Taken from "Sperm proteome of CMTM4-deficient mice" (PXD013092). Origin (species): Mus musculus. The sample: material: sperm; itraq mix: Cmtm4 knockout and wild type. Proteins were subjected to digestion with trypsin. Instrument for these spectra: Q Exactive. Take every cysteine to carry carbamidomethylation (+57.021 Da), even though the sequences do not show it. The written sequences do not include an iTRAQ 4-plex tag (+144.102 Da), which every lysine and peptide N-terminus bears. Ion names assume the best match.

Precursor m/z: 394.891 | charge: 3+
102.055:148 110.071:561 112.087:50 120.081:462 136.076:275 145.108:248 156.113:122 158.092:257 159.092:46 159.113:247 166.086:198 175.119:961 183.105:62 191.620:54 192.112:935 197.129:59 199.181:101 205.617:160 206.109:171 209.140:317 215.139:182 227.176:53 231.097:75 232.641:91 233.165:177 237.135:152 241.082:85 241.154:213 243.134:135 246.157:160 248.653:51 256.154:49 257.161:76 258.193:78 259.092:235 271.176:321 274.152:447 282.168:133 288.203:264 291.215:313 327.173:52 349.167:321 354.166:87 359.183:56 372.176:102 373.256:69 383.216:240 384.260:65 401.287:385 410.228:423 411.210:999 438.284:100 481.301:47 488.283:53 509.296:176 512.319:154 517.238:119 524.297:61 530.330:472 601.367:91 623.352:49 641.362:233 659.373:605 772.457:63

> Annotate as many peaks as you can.
ion	m/z
y1 +R	175.119
y2 +L	288.203
y3 +L	401.287
y4 +E	530.330
y5 +E	659.373
y6 +I	772.457
b1 +E	274.152
b2 +H	411.210
b2^2+	206.109
b3 +I	524.297
b4^2+ +E	327.173
y1-NH3	158.092
y2-NH3	271.176
y3-NH3	384.260
y4-H2O	512.319
y5-H2O	641.362
a1	246.157
a2	383.216
int. LL-CO	199.181
int. IE-CO	215.139
int. LL	227.176
int. EE-CO	231.097
int. EE-H2O	241.082
int. IE	243.134
int. EE	259.092
int. IEE-H2O	354.166
int. IEE	372.176
immonium E	102.055
immonium H	110.071
immonium R-NH3	112.087
whole tag	145.108

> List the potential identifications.
EHIEELLR
Probability correct: 0.99

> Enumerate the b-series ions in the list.
b1, b2, b3 and b4.

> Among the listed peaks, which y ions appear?
y1, y2, y3, y4, y5 and y6.